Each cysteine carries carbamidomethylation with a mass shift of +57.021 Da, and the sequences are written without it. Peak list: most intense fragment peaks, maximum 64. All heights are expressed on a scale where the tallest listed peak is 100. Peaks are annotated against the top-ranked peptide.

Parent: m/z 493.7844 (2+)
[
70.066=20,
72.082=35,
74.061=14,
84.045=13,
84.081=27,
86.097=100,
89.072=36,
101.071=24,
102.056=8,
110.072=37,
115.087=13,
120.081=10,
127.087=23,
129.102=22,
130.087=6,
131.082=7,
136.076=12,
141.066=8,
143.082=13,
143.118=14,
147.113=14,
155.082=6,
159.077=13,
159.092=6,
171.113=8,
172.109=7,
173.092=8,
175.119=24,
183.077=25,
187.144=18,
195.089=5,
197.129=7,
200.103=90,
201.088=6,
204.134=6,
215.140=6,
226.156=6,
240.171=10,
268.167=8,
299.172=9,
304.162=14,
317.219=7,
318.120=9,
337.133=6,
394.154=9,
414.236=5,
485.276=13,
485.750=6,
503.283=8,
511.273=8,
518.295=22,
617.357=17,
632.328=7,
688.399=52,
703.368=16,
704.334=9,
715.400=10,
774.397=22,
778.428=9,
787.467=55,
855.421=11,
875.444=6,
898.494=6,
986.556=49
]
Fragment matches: 72.082 Imm-V; 84.045 Imm-Q-NH3; 84.081 Imm-K-NH3; 86.097 Imm-L/I; 101.071 Imm-Q; 129.102 y(1)-H2O; 130.087 y(1)-NH3; 143.118 int VA-CO; 147.113 y(1); 171.113 int VA; 172.109 a(2); 183.077 b(2)-NH3; 200.103 b(2); 204.134 y(2); 299.172 b(3); 317.219 y(3); 414.236 y(4)-NH3; 485.276 parent-NH3(2+); 518.295 y(5); 617.357 y(6); 688.399 y(7); 787.467 y(8); 898.494 y(9)-NH3
Assignment: AQVAVSNLGK (0.99)
Calculated mass: 985.5556 Da
Mass error: -1.4 ppm
Share of listed intensity explained: 53%
Bond coverage: 7 of 9
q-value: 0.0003
Organism: Pseudomonas aeruginosa
Order taken from the database: A1-Q2, S6-N7

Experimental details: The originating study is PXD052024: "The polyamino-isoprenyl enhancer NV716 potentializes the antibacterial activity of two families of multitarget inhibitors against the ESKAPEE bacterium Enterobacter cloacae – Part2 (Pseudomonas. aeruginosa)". The analysed material came from Pseudomonas aeruginosa BWHPSA046. Sample conditions: strain: PAO1; material: total cell lysate; extract: streptavidin enrichment of desthiobiotin-clicked proteins. Cleavage enzyme: trypsin. What were the spectra measured on? Q Exactive Plus. Processing: isotope clusters collapsed and converted to charge 1; other peaks left as measured.